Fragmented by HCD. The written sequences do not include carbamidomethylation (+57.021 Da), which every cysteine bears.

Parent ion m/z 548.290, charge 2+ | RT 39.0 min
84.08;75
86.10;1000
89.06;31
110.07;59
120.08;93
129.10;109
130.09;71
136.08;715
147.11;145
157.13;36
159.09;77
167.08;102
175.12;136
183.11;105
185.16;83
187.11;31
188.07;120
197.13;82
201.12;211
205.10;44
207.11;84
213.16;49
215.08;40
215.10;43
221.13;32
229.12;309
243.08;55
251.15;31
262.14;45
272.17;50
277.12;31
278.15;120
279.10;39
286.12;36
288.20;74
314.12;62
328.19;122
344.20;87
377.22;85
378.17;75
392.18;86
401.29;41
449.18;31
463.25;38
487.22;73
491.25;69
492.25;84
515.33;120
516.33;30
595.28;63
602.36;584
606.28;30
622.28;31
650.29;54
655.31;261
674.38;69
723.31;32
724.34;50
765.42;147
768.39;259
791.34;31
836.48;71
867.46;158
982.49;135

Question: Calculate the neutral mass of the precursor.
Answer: 1094.565 Da = 2 × (m/z − 1.00728).

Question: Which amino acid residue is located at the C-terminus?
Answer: Residue: lysine (K).

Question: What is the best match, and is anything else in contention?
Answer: LDVLYDVMK
Certainty: confident
Other candidates: none

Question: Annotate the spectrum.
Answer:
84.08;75 Imm-K-NH3
86.10;1000 Imm-L/I
89.06;31 n/a
110.07;59 n/a
120.08;93 n/a
129.10;109 y1-H2O
130.09;71 y1-NH3
136.08;715 Imm-Y
147.11;145 y1
157.13;36 n/a
159.09;77 n/a
167.08;102 n/a
175.12;136 n/a
183.11;105 n/a
185.16;83 int. VL-CO
187.11;31 int. DV-CO
188.07;120 n/a
197.13;82 n/a
201.12;211 a2
205.10;44 n/a
207.11;84 n/a
213.16;49 int. VL
215.08;40 n/a
215.10;43 int. DV
221.13;32 n/a
229.12;309 b2
243.08;55 n/a
251.15;31 n/a
262.14;45 n/a
272.17;50 n/a
277.12;31 n/a
278.15;120 y2
279.10;39 int. YD
286.12;36 n/a
288.20;74 n/a
314.12;62 n/a
328.19;122 b3
344.20;87 n/a
377.22;85 y3
378.17;75 int. YDV
392.18;86 int. LYD
401.29;41 n/a
449.18;31 n/a
463.25;38 n/a
487.22;73 n/a
491.25;69 int. DVLY
492.25;84 y4
515.33;120 n/a
516.33;30 n/a
595.28;63 n/a
602.36;584 n/a
606.28;30 n/a
622.28;31 n/a
650.29;54 n/a
655.31;261 y5
674.38;69 n/a
723.31;32 n/a
724.34;50 n/a
765.42;147 n/a
768.39;259 y6
791.34;31 n/a
836.48;71 n/a
867.46;158 y7
982.49;135 y8

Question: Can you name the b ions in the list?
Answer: b2 and b3.

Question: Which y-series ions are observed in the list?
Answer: y1, y2, y3, y4, y5, y6, y7 and y8.

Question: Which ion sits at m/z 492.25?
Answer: m/z 492.25: y4, the last 4 residues (DVMK), charge 1+.